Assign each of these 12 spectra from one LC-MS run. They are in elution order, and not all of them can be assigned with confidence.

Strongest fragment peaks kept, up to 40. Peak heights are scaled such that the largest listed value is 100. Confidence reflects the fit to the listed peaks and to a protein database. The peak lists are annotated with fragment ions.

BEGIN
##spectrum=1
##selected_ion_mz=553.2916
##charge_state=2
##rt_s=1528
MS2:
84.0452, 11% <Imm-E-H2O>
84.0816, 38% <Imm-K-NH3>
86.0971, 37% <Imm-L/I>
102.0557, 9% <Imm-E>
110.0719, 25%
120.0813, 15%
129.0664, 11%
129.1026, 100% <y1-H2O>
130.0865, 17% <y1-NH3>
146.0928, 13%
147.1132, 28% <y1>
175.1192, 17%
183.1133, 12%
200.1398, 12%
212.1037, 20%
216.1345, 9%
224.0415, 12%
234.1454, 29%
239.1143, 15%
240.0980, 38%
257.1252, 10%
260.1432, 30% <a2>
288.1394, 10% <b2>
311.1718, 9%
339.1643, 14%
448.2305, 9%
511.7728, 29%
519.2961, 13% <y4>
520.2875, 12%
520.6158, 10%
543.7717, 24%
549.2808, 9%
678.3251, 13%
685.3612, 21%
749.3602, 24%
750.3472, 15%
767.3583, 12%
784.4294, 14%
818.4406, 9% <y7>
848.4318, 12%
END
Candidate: C[+71.0371]LAEVPKM[+15.9949]K, 35%

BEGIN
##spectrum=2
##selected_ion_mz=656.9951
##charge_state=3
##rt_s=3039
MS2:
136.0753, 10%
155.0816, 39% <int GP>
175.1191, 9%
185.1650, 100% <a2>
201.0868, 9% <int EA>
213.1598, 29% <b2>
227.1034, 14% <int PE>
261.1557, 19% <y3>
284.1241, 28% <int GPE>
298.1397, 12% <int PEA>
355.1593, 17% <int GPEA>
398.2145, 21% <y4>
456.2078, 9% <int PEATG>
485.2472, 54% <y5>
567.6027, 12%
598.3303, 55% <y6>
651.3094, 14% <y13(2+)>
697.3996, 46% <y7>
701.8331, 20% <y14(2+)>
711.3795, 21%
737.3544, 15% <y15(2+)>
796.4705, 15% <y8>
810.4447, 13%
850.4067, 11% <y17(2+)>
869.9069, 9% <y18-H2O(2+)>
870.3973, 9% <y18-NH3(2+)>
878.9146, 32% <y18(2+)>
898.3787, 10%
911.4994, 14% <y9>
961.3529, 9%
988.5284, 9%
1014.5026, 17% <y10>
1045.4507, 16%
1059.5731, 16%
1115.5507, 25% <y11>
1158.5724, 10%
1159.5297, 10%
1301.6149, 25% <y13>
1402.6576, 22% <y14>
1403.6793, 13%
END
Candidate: IVGPEATGETCDVVISHGGK, 99%
Modified residues: none; Mass error: +0.6 ppm; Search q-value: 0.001; Protein: ferredoxin--NADP(+) reductase (Esi_0112_0005, D8LCX8)

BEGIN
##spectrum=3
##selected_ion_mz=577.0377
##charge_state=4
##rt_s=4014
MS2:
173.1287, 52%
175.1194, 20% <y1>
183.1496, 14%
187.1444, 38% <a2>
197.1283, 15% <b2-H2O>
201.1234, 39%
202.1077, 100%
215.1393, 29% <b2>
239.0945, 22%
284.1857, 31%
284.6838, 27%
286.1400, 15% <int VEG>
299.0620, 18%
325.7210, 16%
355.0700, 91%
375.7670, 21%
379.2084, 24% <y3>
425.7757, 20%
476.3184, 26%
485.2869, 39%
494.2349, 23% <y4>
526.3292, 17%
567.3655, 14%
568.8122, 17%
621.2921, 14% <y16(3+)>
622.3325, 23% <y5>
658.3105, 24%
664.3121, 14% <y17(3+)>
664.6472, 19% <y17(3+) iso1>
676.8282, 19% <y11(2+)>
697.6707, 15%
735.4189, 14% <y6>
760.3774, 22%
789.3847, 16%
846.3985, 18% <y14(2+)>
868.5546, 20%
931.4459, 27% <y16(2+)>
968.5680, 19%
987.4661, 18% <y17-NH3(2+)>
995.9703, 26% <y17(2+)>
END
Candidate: ITVEGLDSHTSWQDLKDFGR selected as M+1, 99%
Modified residues: none; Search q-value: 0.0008; Protein: Arginine/serine-rich splicing factor 6 (Esi_0327_0029, D7FXG5)

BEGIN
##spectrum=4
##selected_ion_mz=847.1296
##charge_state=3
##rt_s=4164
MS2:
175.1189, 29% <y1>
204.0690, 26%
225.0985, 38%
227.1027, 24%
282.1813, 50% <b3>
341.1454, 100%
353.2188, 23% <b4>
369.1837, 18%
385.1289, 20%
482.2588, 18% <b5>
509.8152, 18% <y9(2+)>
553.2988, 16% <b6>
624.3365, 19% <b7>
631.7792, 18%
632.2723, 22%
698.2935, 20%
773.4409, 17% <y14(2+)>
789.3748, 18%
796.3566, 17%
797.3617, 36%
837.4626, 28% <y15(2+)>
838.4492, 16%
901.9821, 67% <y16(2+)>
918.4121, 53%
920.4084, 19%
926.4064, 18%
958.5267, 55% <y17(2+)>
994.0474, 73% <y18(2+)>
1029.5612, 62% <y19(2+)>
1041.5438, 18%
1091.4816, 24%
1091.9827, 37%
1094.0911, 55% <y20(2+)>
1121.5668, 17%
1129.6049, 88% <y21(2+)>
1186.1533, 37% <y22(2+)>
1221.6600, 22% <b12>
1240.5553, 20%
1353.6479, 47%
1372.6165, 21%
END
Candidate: PAIAEAAIEQLNNADLGGRPIHIR, 99%
Modified residues: none; Mass error: +0.1 ppm; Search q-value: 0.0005; Protein: RRM domain-containing protein (Esi_0283_0009, D8LK87)

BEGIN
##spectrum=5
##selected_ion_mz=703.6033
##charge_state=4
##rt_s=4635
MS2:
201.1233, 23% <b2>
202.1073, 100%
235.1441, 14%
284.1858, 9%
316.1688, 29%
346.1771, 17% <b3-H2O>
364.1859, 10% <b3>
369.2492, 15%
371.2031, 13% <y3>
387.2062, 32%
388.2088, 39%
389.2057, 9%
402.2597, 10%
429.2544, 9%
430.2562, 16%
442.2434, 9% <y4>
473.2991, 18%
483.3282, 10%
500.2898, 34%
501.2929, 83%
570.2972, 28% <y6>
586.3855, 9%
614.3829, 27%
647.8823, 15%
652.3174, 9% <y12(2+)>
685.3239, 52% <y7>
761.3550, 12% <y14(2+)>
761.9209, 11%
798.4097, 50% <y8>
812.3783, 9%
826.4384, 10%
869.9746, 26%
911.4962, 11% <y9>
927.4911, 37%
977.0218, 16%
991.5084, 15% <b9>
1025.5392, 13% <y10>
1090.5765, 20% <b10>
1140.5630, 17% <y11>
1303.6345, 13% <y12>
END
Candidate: VTYVLDKN[+0.9840]GVVTSMYDNLLDGAAHSK, 90%
Modified residues: deamidation on N8; Mass error: +1.6 ppm; Protein: thioredoxin-dependent peroxiredoxin (Esi_0254_0022, D8LJF6)

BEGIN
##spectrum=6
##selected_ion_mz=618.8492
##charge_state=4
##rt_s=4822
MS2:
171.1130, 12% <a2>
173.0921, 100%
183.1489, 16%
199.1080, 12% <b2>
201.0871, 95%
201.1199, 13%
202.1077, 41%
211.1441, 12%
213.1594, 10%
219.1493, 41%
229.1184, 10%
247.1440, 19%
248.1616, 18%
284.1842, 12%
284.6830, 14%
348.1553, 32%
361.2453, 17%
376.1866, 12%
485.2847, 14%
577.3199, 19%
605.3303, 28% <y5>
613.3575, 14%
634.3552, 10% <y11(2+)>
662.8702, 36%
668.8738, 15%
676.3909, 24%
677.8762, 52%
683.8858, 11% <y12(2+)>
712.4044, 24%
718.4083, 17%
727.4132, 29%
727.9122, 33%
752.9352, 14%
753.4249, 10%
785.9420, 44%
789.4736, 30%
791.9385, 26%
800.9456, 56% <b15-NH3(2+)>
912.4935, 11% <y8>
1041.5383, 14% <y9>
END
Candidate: TPEEIKPTPIVIIEGLHPFVDK, 90%
Modified residues: none; Mass error: +0.1 ppm; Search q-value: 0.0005; Protein: Phosphoribulokinase (PRK, D8LBI0)

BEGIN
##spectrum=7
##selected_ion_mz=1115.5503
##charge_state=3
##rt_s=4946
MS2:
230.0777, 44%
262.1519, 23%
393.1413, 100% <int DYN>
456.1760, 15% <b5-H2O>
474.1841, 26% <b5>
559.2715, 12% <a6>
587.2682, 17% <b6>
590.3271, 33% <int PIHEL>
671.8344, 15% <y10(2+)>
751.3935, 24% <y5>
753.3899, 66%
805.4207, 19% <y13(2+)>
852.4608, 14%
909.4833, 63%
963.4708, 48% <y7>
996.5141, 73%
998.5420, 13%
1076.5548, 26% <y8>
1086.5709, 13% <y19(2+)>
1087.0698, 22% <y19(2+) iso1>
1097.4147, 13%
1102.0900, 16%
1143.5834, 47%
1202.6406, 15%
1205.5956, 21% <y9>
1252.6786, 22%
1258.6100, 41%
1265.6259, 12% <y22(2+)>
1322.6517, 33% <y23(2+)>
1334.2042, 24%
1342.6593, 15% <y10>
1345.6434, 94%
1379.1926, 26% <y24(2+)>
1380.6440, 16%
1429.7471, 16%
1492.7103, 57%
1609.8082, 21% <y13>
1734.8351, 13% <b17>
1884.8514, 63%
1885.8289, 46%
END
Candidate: ASADEIINDQDHALAAVGPIHELPDYNWIR selected as M+1, 90%
Modified residues: none; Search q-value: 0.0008; Protein: Mitochondrial Processing Peptidase beta subunit (MPP, D8LCM5)

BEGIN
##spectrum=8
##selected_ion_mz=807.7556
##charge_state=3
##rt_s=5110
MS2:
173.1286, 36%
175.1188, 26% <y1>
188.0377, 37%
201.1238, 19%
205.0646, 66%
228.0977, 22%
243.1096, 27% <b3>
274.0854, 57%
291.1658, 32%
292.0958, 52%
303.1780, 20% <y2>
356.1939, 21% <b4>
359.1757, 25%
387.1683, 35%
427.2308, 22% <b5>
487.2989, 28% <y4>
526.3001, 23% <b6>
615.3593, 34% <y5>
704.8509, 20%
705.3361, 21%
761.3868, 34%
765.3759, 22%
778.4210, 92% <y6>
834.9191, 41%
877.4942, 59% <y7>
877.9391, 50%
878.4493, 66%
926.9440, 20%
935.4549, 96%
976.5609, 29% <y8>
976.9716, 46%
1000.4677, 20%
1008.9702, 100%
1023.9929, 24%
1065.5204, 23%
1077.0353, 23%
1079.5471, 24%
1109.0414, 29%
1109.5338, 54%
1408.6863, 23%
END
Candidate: AGNIAVFGGNGLTGSEVVYQALQR, 90%
Modified residues: none; Mass error: +0.1 ppm; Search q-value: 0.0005; Protein: Flavine reductase (Esi_0035_0117, D7FYW5)

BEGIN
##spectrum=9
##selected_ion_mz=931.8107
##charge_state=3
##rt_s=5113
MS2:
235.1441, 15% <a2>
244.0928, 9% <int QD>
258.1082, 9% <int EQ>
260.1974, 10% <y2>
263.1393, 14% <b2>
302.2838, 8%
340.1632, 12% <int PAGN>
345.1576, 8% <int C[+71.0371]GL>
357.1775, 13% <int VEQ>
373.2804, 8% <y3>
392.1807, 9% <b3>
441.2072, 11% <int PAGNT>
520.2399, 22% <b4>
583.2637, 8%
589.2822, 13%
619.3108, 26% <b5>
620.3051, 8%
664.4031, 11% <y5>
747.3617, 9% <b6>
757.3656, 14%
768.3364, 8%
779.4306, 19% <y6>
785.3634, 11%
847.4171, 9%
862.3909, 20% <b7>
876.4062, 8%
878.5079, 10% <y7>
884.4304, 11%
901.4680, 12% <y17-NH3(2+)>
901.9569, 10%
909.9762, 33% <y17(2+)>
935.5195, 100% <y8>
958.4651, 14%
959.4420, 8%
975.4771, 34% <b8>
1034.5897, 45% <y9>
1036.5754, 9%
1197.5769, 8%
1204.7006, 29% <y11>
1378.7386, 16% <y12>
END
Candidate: YVEQVQDIPAGNTC[+71.0371]GLVGVDQYLLK, 90%
Modified residues: propionamide on C14; Mass error: +1.7 ppm; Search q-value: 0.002; Protein: EF2, translation elongation factor 2 (EF2, D7FZQ6)

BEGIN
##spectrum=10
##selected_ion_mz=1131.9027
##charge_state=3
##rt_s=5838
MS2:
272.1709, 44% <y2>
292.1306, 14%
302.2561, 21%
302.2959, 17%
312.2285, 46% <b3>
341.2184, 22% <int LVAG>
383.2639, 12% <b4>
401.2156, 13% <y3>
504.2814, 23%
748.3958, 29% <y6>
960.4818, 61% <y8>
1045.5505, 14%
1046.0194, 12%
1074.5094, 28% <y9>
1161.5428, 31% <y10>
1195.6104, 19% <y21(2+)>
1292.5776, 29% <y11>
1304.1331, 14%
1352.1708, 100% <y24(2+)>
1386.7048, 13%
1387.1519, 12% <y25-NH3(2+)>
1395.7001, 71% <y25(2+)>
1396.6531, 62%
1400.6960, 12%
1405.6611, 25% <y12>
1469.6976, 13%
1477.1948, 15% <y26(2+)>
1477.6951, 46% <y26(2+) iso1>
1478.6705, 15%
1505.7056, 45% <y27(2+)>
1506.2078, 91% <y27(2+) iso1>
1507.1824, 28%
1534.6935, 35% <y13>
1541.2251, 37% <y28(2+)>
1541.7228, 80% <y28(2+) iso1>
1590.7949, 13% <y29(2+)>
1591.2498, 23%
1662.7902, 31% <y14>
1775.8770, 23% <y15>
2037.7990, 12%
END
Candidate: VLVAGYSPSEADDSLIIKELMSNPDTFVEPR selected as M+1, 99%
Modified residues: none; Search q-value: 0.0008; Protein: Soluble NSF Attachment Protein (SNAP) Receptor (SNARE), Vesicle-associated membrane protein (SNR6, D8LQ56)

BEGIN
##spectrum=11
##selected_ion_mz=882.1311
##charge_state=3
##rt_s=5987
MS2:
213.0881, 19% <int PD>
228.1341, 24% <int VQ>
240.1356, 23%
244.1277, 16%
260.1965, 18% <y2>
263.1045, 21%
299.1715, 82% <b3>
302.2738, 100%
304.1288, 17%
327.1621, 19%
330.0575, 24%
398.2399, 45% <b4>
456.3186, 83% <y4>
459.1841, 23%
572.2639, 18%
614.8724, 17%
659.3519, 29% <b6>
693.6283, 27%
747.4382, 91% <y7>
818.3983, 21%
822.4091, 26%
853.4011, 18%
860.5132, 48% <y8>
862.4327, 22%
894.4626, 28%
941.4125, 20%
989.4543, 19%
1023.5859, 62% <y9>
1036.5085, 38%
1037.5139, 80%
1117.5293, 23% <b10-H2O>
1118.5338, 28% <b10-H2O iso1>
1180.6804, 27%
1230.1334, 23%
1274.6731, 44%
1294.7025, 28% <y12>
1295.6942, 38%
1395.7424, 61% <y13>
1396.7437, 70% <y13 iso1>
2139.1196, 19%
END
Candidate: AVQVFNPDYTITN[+0.9840]GVYLGSFPVLK selected as M+1, 90%
Modified residues: deamidation on N13; Protein: Plastid lipid-associated protein/fibrillin conserved domain-containing protein (Esi_0177_0019, D7FN82)

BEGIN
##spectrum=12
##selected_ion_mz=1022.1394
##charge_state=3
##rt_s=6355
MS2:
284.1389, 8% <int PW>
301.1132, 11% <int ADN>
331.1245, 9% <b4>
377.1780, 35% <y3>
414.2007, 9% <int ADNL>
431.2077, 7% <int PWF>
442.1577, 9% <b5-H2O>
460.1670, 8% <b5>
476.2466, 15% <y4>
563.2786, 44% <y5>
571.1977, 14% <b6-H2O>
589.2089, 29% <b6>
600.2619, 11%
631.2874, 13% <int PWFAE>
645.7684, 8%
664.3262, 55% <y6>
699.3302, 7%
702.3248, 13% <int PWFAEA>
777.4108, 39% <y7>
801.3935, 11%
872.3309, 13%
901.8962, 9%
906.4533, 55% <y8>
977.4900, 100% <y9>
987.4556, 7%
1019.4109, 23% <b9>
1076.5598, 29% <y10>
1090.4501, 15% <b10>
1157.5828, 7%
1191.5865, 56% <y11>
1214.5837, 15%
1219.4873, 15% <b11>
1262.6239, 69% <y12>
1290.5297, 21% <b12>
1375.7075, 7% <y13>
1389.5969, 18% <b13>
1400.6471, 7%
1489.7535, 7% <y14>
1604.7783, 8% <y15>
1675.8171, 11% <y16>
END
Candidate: SAGDEEPWFAEAVADNLADVAELTSVSDR, 99%
Modified residues: none; Mass error: +0.6 ppm; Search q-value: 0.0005; Protein: ferredoxin--NADP(+) reductase (Esi_0112_0005, D8LCX8)

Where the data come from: Origin (species): Ectocarpus siliculosus. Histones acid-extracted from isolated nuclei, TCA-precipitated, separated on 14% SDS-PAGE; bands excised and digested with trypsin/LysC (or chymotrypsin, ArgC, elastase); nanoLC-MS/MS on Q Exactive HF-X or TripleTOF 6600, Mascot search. Recorded for this sample: strain: Ec32; material: histones from isolated nuclei; extract: acid-extracted histones, SDS-PAGE gel band, protease digest. The sample was digested using trypsin. Instrument: Q Exactive HF-X, HCD.